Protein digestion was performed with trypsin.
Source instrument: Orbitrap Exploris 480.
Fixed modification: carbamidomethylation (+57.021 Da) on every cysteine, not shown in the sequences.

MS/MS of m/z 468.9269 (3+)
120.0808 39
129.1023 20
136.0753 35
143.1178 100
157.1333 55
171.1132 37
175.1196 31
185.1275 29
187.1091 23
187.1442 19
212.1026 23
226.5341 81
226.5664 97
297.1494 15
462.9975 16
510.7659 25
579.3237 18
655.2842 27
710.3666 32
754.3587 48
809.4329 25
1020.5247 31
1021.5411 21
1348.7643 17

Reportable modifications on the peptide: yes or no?
Modifications to report: none.

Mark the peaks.
143.1178 (a2), 120.0808 (immonium F), 171.1132 (b2), 710.3666 (y5), 175.1196 (y1), 1020.5247 (y8), 510.7659 (y8++), 809.4329 (y6), 579.3237 (y4)

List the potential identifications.
AVLTPNVMEFKR
Confidence: 0.99

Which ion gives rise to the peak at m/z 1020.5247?
What appears at m/z 1020.5247 is y8, namely the last 8 residues (PNVMEFKR), charge 1+.

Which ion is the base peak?
What appears at m/z 143.1178 is a2, namely the first 2 residues (AV), charge 1+, minus CO.

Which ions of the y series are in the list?
y1, y4, y5, y6 and y8.

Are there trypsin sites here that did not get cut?
The number of missed sites is 1: after K11.